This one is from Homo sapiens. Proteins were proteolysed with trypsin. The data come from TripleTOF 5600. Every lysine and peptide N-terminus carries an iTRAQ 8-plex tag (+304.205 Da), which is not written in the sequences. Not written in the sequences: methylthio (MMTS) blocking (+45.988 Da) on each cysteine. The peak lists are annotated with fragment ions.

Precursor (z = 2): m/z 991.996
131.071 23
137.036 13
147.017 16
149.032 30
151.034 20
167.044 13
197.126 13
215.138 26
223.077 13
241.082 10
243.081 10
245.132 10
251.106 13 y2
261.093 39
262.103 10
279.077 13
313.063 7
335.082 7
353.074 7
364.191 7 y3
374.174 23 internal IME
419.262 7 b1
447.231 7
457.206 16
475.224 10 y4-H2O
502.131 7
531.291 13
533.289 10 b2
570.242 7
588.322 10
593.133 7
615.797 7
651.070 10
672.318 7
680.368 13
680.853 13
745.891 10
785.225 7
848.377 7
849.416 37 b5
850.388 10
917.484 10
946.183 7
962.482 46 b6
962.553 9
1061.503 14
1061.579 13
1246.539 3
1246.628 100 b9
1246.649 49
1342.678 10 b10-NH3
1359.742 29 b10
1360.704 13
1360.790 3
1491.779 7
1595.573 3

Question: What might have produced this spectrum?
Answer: NNSNDIVNAIMELTM - firm

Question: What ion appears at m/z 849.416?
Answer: What appears at m/z 849.416 is b5, namely the first 5 residues (NNSND), charge 1+.

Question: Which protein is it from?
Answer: Nascent polypeptide-associated complex subunit alpha (NACA, Q13765), residues 201 to 215.

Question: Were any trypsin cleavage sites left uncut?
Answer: It has none.

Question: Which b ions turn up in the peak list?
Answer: b1, b2, b5, b6, b9 and b10.